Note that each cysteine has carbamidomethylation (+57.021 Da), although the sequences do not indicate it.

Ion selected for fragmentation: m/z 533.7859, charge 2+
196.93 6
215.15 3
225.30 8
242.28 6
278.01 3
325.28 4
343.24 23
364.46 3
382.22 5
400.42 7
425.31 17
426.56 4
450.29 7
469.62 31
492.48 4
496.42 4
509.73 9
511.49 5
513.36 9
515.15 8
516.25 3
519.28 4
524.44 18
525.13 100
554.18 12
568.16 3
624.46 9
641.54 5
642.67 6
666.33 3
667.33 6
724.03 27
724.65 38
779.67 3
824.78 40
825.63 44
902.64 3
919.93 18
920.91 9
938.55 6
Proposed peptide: GAITGLQ[+0.9840]FMK
Reliability: very high, 99%
Chemical formula: C48H79N11O14S
Monoisotopic mass: 1065.5529 Da
Explained intensity: 61%
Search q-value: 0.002
Source protein: Macrofage activating glycoprotein (M408DRAFT_332704, A0A0C2W8Q9)
Location: 112-121
Identified fragments:
- 425.31: y_3
- 554.18: y_4
- 667.33: y_5
- 724.65: y_6
- 825.63: y_7
- 938.55: y_8
- 469.62: y_8(2+)
- 242.28: b_3
- 343.24: b_4
- 400.42: b_5
- 513.36: b_6
- 325.28: b_4-H2O
- 382.22: b_5-H2O
- 624.46: b_7-H2O
- 902.64: b_9-H2O
- 525.13: precursor-H2O(2+)

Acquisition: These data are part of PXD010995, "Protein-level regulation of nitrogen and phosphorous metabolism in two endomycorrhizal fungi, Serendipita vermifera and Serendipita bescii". Biological source: Serendipita vermifera MAFF 305830. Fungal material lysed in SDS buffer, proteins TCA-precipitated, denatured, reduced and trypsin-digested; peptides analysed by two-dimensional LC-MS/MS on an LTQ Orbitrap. Sample conditions: method: 2D LC-MS/MS, LTQ Orbitrap. Digested with trypsin. Low-resolution MS/MS; allow 0.5 m/z on fragment masses.